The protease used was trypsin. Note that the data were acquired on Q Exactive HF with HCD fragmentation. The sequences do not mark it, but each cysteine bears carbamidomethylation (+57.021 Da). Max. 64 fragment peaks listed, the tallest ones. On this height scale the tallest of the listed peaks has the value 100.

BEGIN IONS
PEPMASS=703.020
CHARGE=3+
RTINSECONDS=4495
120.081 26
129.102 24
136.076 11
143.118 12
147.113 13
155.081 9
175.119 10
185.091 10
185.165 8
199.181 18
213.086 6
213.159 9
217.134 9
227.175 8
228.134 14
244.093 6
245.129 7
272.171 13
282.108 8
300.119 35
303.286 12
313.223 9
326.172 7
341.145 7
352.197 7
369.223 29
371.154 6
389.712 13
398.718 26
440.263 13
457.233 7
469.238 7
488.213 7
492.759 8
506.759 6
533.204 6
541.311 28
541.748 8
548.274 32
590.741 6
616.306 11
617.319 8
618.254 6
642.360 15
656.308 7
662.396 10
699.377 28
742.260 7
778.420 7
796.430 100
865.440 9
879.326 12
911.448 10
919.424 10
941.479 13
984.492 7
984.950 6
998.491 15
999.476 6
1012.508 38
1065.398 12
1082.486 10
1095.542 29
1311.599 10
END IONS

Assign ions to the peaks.
175.12  y1 +R
272.17  y2 +P
369.22  y3 +P
440.26  y4 +A
541.31  y5 +T
642.36  y6 +T
699.38  y7 +G
796.43  y8 +P
398.72  y8^2+
911.45  y9 +D
998.49  y10 +S
1095.54  y11 +P
548.27  y11^2+
245.13  b2 +FP
488.21  b4 +DQ
616.31  b5 +K
941.48  b8 +PEV
1012.51  b9 +A
506.76  b9^2+
656.31  b12^2+ +PSD
352.20  y3-NH3
778.42  y8-H2O
389.71  y8-H2O^2+
865.44  y17-H2O^2+
217.13  a2
155.08  int(PG)
185.09  int(PS)
213.09  int(PD)
244.09  int(DQ)
282.11  int(PSD-H2O)
300.12  int(PSD)
326.17  int(PEV)
341.15  int(PDQ)
371.15  int(APSD)
469.24  int(PDQK)
120.08  imm. F

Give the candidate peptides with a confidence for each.
1. FPDQKPEVAPSDPGTTAPPR | 99%